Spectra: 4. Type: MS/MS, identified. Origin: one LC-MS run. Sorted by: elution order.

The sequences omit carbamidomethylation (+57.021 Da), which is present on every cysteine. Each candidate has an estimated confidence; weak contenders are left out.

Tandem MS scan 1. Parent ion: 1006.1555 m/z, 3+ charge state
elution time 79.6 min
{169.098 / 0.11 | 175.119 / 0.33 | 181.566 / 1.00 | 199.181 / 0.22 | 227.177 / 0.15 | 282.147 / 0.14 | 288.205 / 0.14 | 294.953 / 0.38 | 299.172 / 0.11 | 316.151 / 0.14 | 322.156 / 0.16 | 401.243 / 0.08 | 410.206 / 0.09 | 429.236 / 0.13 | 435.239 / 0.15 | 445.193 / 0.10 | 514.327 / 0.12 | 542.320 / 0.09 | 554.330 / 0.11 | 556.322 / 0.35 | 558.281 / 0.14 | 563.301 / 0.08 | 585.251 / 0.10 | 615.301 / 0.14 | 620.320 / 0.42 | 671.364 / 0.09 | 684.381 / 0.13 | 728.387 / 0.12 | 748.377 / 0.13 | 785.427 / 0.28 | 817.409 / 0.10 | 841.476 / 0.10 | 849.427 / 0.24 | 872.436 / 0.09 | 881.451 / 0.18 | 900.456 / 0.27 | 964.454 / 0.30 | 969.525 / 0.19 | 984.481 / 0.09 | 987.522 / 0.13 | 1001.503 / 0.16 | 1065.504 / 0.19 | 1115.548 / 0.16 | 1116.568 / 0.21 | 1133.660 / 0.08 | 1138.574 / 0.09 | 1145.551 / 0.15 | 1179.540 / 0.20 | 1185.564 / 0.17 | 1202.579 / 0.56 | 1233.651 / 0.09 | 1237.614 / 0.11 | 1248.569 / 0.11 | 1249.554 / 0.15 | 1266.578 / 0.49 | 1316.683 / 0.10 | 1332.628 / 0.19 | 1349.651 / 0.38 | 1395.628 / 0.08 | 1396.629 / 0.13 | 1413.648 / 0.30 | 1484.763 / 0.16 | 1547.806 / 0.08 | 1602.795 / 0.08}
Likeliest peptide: LLSDLEK(+42.01)QFSDGNIFSNTDTQGQLM(+15.99)R via the M+1 peak
Confidence: 99%
Other candidates: n/a
Mods: acetylation on K7 and oxidation on M25 | Protein: Vacuolar-sorting protein BRO1 (BRO1, P48582) | Species: Saccharomyces cerevisiae | Stretches of unproven order: S3-D4, F9-I14
Interpreted peaks:
{169.098 / 0.11 "?" | 175.119 / 0.33 "y_1+" | 181.566 / 1.00 "?" | 199.181 / 0.22 "a_2+" | 227.177 / 0.15 "b_2+" | 282.147 / 0.14 "?" | 288.205 / 0.14 "?" | 294.953 / 0.38 "?" | 299.172 / 0.11 "int(GQL)" | 316.151 / 0.14 "int(LSD)" | 322.156 / 0.16 "y_2+" | 401.243 / 0.08 "a_4+" | 410.206 / 0.09 "?" | 429.236 / 0.13 "b_4+" | 435.239 / 0.15 "y_3+" | 445.193 / 0.10 "int(SDLE)" | 514.327 / 0.12 "a_5+" | 542.320 / 0.09 "b_5+" | 554.330 / 0.11 "?" | 556.322 / 0.35 "y_5-CH4SO+" | 558.281 / 0.14 "?" | 563.301 / 0.08 "y_4+" | 585.251 / 0.10 "?" | 615.301 / 0.14 "?" | 620.320 / 0.42 "y_5+" | 671.364 / 0.09 "b_6+" | 684.381 / 0.13 "y_6-CH4SO+" | 728.387 / 0.12 "?" | 748.377 / 0.13 "y_6+" | 785.427 / 0.28 "y_7-CH4SO+" | 817.409 / 0.10 "?" | 841.476 / 0.10 "b_7+" | 849.427 / 0.24 "y_7+" | 872.436 / 0.09 "?" | 881.451 / 0.18 "?" | 900.456 / 0.27 "y_8-CH4SO+" | 964.454 / 0.30 "y_8+" | 969.525 / 0.19 "b_8+" | 984.481 / 0.09 "precursor-CH4SO+++" | 987.522 / 0.13 "?" | 1001.503 / 0.16 "y_9-CH4SO+" | 1065.504 / 0.19 "y_9+" | 1115.548 / 0.16 "y_10-CH4SO+" | 1116.568 / 0.21 "?" | 1133.660 / 0.08 "?" | 1138.574 / 0.09 "?" | 1145.551 / 0.15 "?" | 1179.540 / 0.20 "y_10+" | 1185.564 / 0.17 "?" | 1202.579 / 0.56 "y_11-CH4SO+" | 1233.651 / 0.09 "?" | 1237.614 / 0.11 "?" | 1248.569 / 0.11 "y_11-H2O+" | 1249.554 / 0.15 "y_11-NH3+" | 1266.578 / 0.49 "y_11+" | 1316.683 / 0.10 "?" | 1332.628 / 0.19 "?" | 1349.651 / 0.38 "y_12-CH4SO+" | 1395.628 / 0.08 "y_12-H2O+" | 1396.629 / 0.13 "y_12-NH3+" | 1413.648 / 0.30 "y_12+" | 1484.763 / 0.16 "?" | 1547.806 / 0.08 "?" | 1602.795 / 0.08 "b_14+"}

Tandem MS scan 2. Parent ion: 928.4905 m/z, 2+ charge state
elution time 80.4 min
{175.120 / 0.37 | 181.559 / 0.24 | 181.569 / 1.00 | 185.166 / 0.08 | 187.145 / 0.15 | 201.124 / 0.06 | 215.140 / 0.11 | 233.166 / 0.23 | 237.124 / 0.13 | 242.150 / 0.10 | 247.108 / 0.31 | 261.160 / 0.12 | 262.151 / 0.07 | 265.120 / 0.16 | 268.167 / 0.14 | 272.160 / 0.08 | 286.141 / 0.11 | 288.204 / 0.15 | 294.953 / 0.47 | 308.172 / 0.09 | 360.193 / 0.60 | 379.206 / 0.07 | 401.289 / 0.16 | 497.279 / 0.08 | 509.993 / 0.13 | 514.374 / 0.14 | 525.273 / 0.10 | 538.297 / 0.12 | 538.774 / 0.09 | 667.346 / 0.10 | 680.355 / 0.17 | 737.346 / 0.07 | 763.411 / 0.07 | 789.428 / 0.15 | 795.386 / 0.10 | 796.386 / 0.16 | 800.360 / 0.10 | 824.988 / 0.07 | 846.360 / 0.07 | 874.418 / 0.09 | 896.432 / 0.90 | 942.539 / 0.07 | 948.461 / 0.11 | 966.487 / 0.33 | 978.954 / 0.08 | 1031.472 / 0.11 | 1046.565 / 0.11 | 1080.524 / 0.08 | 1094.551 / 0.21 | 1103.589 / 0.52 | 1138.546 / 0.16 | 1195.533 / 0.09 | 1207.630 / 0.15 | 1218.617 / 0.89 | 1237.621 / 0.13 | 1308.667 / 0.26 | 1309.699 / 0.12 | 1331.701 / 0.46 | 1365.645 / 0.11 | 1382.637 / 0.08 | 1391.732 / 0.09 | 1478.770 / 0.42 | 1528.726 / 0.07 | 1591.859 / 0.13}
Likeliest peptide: YTLFINGSK(+43.01)CDIILR
Confidence: 90%
Other candidates: n/a
Mods: carbamylation on K9 | Protein: Acetyl-CoA carboxylase (ACC1, Q00955) | Species: Saccharomyces cerevisiae | Stretches of unproven order: Y1-T2, N6-K9, C10-D11
Interpreted peaks:
{175.120 / 0.37 "y_1+" | 181.559 / 0.24 "?" | 181.569 / 1.00 "?" | 185.166 / 0.08 "?" | 187.145 / 0.15 "?" | 201.124 / 0.06 "?" | 215.140 / 0.11 "?" | 233.166 / 0.23 "?" | 237.124 / 0.13 "a_2+" | 242.150 / 0.10 "?" | 247.108 / 0.31 "b_2-H2O+" | 261.160 / 0.12 "?" | 262.151 / 0.07 "?" | 265.120 / 0.16 "b_2+" | 268.167 / 0.14 "?" | 272.160 / 0.08 "?" | 286.141 / 0.11 "?" | 288.204 / 0.15 "y_2+" | 294.953 / 0.47 "?" | 308.172 / 0.09 "?" | 360.193 / 0.60 "b_3-H2O+" | 379.206 / 0.07 "?" | 401.289 / 0.16 "y_3+" | 497.279 / 0.08 "a_4+" | 509.993 / 0.13 "?" | 514.374 / 0.14 "y_4+" | 525.273 / 0.10 "b_4+" | 538.297 / 0.12 "?" | 538.774 / 0.09 "?" | 667.346 / 0.10 "?" | 680.355 / 0.17 "?" | 737.346 / 0.07 "?" | 763.411 / 0.07 "?" | 789.428 / 0.15 "y_6+" | 795.386 / 0.10 "?" | 796.386 / 0.16 "?" | 800.360 / 0.10 "?" | 824.988 / 0.07 "?" | 846.360 / 0.07 "?" | 874.418 / 0.09 "?" | 896.432 / 0.90 "?" | 942.539 / 0.07 "?" | 948.461 / 0.11 "?" | 966.487 / 0.33 "?" | 978.954 / 0.08 "?" | 1031.472 / 0.11 "?" | 1046.565 / 0.11 "?" | 1080.524 / 0.08 "?" | 1094.551 / 0.21 "?" | 1103.589 / 0.52 "?" | 1138.546 / 0.16 "?" | 1195.533 / 0.09 "?" | 1207.630 / 0.15 "?" | 1218.617 / 0.89 "y_10+" | 1237.621 / 0.13 "?" | 1308.667 / 0.26 "?" | 1309.699 / 0.12 "?" | 1331.701 / 0.46 "y_11+" | 1365.645 / 0.11 "?" | 1382.637 / 0.08 "?" | 1391.732 / 0.09 "?" | 1478.770 / 0.42 "y_12+" | 1528.726 / 0.07 "?" | 1591.859 / 0.13 "y_13+"}

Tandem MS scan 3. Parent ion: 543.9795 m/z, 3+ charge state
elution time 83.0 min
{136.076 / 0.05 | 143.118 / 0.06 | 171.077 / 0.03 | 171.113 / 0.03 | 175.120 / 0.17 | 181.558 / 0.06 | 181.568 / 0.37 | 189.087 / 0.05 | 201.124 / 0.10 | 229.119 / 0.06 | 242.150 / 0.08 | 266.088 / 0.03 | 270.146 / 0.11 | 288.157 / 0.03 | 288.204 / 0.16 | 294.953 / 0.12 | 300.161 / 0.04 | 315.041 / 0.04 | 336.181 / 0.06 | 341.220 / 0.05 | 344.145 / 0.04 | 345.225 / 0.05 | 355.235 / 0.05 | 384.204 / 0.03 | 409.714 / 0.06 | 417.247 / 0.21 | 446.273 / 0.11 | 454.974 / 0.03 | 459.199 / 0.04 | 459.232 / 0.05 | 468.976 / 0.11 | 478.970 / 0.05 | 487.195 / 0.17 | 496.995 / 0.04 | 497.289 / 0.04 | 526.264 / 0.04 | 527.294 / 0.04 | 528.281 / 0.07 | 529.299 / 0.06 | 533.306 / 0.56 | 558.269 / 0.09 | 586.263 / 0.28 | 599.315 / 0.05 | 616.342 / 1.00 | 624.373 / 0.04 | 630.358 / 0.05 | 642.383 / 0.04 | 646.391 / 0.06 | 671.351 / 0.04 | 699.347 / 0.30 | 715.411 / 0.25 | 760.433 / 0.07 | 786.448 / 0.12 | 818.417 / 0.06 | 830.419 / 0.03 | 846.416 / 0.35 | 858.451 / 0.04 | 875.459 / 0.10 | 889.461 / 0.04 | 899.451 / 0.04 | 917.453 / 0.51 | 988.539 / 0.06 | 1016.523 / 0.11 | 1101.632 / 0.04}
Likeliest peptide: STVIQLLN(+0.98)NISTK(+42.01)R
Confidence: 90%
Other candidates: n/a
Mods: deamidation on N8 and acetylation on K13 | Protein: Protein ARG5,6, mitochondrial (ARG5,6, Q01217) | Species: Saccharomyces cerevisiae | Stretches of unproven order: S1-T2, I4-Q5
Interpreted peaks:
{136.076 / 0.05 "?" | 143.118 / 0.06 "imm. K(ac)" | 171.077 / 0.03 "b_2-H2O+" | 171.113 / 0.03 "?" | 175.120 / 0.17 "y_1+" | 181.558 / 0.06 "?" | 181.568 / 0.37 "?" | 189.087 / 0.05 "b_2+" | 201.124 / 0.10 "?" | 229.119 / 0.06 "?" | 242.150 / 0.08 "?" | 266.088 / 0.03 "?" | 270.146 / 0.11 "b_3-H2O+" | 288.157 / 0.03 "b_3+" | 288.204 / 0.16 "?" | 294.953 / 0.12 "?" | 300.161 / 0.04 "?" | 315.041 / 0.04 "?" | 336.181 / 0.06 "?" | 341.220 / 0.05 "int(VIQ)" | 344.145 / 0.04 "?" | 345.225 / 0.05 "y_2+" | 355.235 / 0.05 "int(IQL)" | 384.204 / 0.03 "?" | 409.714 / 0.06 "?" | 417.247 / 0.21 "?" | 446.273 / 0.11 "y_3+" | 454.974 / 0.03 "?" | 459.199 / 0.04 "?" | 459.232 / 0.05 "?" | 468.976 / 0.11 "?" | 478.970 / 0.05 "?" | 487.195 / 0.17 "?" | 496.995 / 0.04 "?" | 497.289 / 0.04 "?" | 526.264 / 0.04 "?" | 527.294 / 0.04 "?" | 528.281 / 0.07 "?" | 529.299 / 0.06 "b_5+" | 533.306 / 0.56 "y_4+" | 558.269 / 0.09 "?" | 586.263 / 0.28 "?" | 599.315 / 0.05 "?" | 616.342 / 1.00 "?" | 624.373 / 0.04 "b_6-H2O+" | 630.358 / 0.05 "?" | 642.383 / 0.04 "b_6+" | 646.391 / 0.06 "y_5+" | 671.351 / 0.04 "?" | 699.347 / 0.30 "?" | 715.411 / 0.25 "?" | 760.433 / 0.07 "y_6+" | 786.448 / 0.12 "?" | 818.417 / 0.06 "?" | 830.419 / 0.03 "?" | 846.416 / 0.35 "?" | 858.451 / 0.04 "?" | 875.459 / 0.10 "y_7+" | 889.461 / 0.04 "?" | 899.451 / 0.04 "?" | 917.453 / 0.51 "?" | 988.539 / 0.06 "y_8+" | 1016.523 / 0.11 "?" | 1101.632 / 0.04 "y_9+"}

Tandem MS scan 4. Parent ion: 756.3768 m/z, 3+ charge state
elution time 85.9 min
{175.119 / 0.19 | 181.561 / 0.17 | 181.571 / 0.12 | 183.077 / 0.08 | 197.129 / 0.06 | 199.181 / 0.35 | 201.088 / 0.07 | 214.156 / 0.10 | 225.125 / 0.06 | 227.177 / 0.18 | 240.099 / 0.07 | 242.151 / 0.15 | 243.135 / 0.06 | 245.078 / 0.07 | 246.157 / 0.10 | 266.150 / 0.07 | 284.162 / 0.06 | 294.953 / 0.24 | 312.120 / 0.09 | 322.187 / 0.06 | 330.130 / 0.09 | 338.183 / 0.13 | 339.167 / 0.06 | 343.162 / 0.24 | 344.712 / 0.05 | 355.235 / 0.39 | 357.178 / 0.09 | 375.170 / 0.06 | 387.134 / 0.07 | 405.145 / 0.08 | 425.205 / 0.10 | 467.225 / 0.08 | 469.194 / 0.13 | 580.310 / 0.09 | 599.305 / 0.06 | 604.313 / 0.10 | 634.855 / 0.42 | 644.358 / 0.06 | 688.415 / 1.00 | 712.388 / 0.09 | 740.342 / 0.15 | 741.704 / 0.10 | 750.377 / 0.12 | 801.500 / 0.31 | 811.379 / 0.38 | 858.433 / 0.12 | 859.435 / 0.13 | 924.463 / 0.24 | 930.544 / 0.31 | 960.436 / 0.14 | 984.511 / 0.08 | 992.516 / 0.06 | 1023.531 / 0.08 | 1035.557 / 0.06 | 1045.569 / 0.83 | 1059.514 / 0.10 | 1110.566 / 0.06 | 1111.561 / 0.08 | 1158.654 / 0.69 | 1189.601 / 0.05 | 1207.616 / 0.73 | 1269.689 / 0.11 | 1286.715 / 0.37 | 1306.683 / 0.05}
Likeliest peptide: EAELLEQM(+15.99)VPSVLACLEYR via the M+1 peak
Confidence: 99%
Other candidates: n/a
Mods: oxidation on M8 | Protein: Coatomer subunit beta (SEC26, P41810) | Species: Saccharomyces cerevisiae | Stretches of unproven order: E1-A2, L4-M8
Interpreted peaks:
{175.119 / 0.19 "y_1+" | 181.561 / 0.17 "?" | 181.571 / 0.12 "?" | 183.077 / 0.08 "b_2-H2O+" | 197.129 / 0.06 "?" | 199.181 / 0.35 "?" | 201.088 / 0.07 "b_2+" | 214.156 / 0.10 "?" | 225.125 / 0.06 "?" | 227.177 / 0.18 "?" | 240.099 / 0.07 "?" | 242.151 / 0.15 "?" | 243.135 / 0.06 "?" | 245.078 / 0.07 "?" | 246.157 / 0.10 "?" | 266.150 / 0.07 "int(VPS-H2O)" | 284.162 / 0.06 "int(VPS)" | 294.953 / 0.24 "?" | 312.120 / 0.09 "b_3-H2O+" | 322.187 / 0.06 "?" | 330.130 / 0.09 "b_3+" | 338.183 / 0.13 "y_2+" | 339.167 / 0.06 "?" | 343.162 / 0.24 "?" | 344.712 / 0.05 "?" | 355.235 / 0.39 "?" | 357.178 / 0.09 "?" | 375.170 / 0.06 "int(QM(+15.99)V)" | 387.134 / 0.07 "int(EQM(+15.99)-H2O)" | 405.145 / 0.08 "int(EQM(+15.99))" | 425.205 / 0.10 "b_4-H2O+" | 467.225 / 0.08 "y_3+" | 469.194 / 0.13 "?" | 580.310 / 0.09 "y_4+" | 599.305 / 0.06 "?" | 604.313 / 0.10 "y_10++" | 634.855 / 0.42 "?" | 644.358 / 0.06 "?" | 688.415 / 1.00 "?" | 712.388 / 0.09 "?" | 740.342 / 0.15 "y_5+" | 741.704 / 0.10 "?" | 750.377 / 0.12 "?" | 801.500 / 0.31 "?" | 811.379 / 0.38 "y_6+" | 858.433 / 0.12 "?" | 859.435 / 0.13 "?" | 924.463 / 0.24 "y_7+" | 930.544 / 0.31 "?" | 960.436 / 0.14 "b_8+" | 984.511 / 0.08 "?" | 992.516 / 0.06 "?" | 1023.531 / 0.08 "y_8+" | 1035.557 / 0.06 "?" | 1045.569 / 0.83 "?" | 1059.514 / 0.10 "b_9+" | 1110.566 / 0.06 "y_9+" | 1111.561 / 0.08 "y_9+ isotope" | 1158.654 / 0.69 "?" | 1189.601 / 0.05 "y_10-H2O+" | 1207.616 / 0.73 "y_10+" | 1269.689 / 0.11 "?" | 1286.715 / 0.37 "?" | 1306.683 / 0.05 "y_11+"}

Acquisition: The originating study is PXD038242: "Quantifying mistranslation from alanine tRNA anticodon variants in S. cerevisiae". The specimen is from Saccharomyces cerevisiae. Experimental condition: material: cells; medium: medium lacking leucine and uracil. Digestion was done with trypsin. How were the spectra acquired? On Orbitrap Eclipse, using HCD.